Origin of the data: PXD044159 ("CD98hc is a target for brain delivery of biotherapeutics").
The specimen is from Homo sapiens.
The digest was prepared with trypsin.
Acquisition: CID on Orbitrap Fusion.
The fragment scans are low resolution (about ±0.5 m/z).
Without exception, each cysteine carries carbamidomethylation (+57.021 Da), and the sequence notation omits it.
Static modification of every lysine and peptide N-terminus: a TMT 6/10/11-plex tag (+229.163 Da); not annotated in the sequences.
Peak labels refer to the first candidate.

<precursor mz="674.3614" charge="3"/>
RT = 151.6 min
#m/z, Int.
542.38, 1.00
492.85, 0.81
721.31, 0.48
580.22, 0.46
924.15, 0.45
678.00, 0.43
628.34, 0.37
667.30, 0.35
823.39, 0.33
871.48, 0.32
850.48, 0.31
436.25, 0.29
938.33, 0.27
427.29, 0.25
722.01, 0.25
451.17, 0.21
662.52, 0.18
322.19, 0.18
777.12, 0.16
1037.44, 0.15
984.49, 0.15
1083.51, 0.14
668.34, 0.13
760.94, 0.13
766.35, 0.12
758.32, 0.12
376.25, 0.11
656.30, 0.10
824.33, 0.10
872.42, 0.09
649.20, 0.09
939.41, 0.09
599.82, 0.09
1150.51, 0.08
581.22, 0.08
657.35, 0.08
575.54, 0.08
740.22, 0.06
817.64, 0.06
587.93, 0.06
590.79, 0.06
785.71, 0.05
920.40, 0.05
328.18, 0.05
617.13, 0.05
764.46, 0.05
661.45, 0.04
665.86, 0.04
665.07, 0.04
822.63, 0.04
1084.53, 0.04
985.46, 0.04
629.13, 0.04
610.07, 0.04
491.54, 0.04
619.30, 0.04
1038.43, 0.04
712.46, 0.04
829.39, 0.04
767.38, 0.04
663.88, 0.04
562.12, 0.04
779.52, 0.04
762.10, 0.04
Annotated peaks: 322.19 y2 +FR, 451.17 y3 +E, 580.22 y4 +E, 667.30 y5 +S, 766.35 y6 +V, 823.39 y7 +G, 938.33 y8 +D, 1037.44 y9 +V, 1150.51 y10 +L, 758.32 b6, 871.48 b7 +I, 436.25 b7²⁺, 984.49 b8 +L, 492.85 b8²⁺, 1083.51 b9 +V, 542.38 b9²⁺, 599.82 b10²⁺ +D, 628.34 b11²⁺ +G, 678.00 b12²⁺ +V, 721.31 b13²⁺ +S, 850.48 b15²⁺ +EE, 924.15 b16²⁺ +F, 562.12 y4-H2O, 649.20 y5-H2O, 920.40 y8-H2O, 590.79 b10-H2O²⁺, 619.30 b11-H2O²⁺, 712.46 b13-H2O²⁺, 777.12 b14-H2O²⁺, 581.22 y4 M+1, 668.34 y5 M+1, 767.38 y6 M+1, 824.33 y7 M+1, 872.42 b7 M+1, 939.41 y8 M+1, 985.46 b8 M+1, 1038.43 y9 M+1, 1084.53 b9 M+1
Shortlist:
#1 AVAGETILVDGVSEEFR	99%
Modifications: only the fixed ones
Chemical formula: C86[13C]4H146N21[15N]O30
Precursor error: -2.8 ppm
Backbone bonds with an ion: 11 of 16
Source protein: Tenascin-R (TNR, Q92752)
Taxon: Homo sapiens
Neutral mass: 2020.062 Da